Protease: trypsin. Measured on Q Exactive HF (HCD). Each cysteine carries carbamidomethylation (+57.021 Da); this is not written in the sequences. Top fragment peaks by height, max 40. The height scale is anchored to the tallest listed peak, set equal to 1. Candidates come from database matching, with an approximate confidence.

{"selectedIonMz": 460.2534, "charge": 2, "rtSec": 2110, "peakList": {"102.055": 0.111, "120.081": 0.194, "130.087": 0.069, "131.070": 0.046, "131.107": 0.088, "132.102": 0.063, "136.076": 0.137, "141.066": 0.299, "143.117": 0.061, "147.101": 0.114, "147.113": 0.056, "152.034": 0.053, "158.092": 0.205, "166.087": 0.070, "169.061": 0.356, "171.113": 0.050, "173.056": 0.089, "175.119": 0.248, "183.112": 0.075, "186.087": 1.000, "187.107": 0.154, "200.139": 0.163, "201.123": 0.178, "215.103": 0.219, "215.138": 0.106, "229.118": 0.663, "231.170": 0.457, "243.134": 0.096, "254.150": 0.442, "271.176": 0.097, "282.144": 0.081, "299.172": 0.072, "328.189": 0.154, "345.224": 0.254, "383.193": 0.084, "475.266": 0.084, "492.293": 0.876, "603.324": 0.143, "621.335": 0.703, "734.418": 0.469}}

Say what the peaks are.
y1 175.119, y3 345.224, y4 492.293, y5 621.335, y6 734.418, b2 186.087, b3 299.172, y4-NH3 475.266, y5-H2O 603.324, b2-NH3 169.061, b3-NH3 282.144, a2 158.092, a3 271.176, internal-GL-CO 143.117, internal-GL 171.113, internal-IE-CO 215.138, internal-IE 243.134, imm E 102.055, imm F 120.081

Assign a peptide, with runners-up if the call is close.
{"ANIEFGLR": "99%"}

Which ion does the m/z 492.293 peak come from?
Assignment for m/z 492.293: y4, i.e. the last 4 residues (FGLR), charge 1+.

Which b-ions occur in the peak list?
b2 and b3.